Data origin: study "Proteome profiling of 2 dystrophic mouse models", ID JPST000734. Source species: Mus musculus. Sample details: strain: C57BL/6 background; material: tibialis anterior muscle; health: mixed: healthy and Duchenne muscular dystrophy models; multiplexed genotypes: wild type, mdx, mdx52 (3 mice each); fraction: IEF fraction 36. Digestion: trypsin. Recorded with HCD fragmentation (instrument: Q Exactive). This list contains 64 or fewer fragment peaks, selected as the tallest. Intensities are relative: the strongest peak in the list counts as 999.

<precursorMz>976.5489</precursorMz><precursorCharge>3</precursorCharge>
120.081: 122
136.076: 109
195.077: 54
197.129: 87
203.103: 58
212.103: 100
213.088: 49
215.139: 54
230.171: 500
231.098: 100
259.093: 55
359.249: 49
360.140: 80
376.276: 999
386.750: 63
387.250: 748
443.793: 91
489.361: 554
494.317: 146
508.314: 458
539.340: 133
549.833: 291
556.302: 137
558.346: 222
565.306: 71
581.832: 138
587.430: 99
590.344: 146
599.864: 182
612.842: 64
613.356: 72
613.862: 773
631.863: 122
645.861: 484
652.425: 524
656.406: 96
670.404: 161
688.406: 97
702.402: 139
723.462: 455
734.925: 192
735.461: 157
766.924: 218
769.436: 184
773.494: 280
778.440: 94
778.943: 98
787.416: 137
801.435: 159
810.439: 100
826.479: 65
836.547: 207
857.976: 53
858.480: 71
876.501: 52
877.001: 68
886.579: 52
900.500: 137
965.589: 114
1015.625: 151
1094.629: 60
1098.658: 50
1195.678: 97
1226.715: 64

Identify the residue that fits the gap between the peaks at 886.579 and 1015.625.
The difference is 129.046, which corresponds to glutamate (E), residue mass 129.043.

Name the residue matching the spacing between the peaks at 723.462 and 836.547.
Observed difference: 113.085. Matching residue: leucine or isoleucine (L/I). Residue mass: 113.084.

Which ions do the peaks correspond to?
y(1) +K[TMT6plex] (376.276) | y(2) +L (489.361) | y(3) +Y (652.425) | y(4) +A (723.462) | y(5) +L (836.547) | y(6) +E (965.589) | y(7) +E (1094.629) | y(8) +T (1195.678) | b(1) +[TMT6plex]-K[TMT6plex] (587.430) | b(3) +AD (773.494) | b(3)^2+ (387.250) | b(4) +L (886.579) | b(4)^2+ (443.793) | b(5) +E (1015.625) | b(5)^2+ (508.314) | b(6)^2+ +M[Oxidation] (581.832) | b(7)^2+ +Q (645.861) | b(8)^2+ +I (702.402) | b(9)^2+ +E (766.924) | b(10)^2+ +S (810.439) | y(1)-17 (359.249) | b(6)-64 (1098.658) | b(7)-64 (1226.715) | b(10)-18^2+ (801.435) | b(11)-18^2+ (857.976) | internal-LT-18 (197.129) | internal-TE-28 (203.103) | internal-TE-18 (213.088) | internal-LT (215.139) | internal-TE (231.098) | internal-EE (259.093) | internal-TEE (360.140) | Imm-Y (136.076) | tag ion (230.171) | b(11)-18^2+ M+1 (858.480)

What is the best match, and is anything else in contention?
[TMT6plex]-K[TMT6plex]ADLEM[Oxidation]QIESLTEELAYLK[TMT6plex], 0.99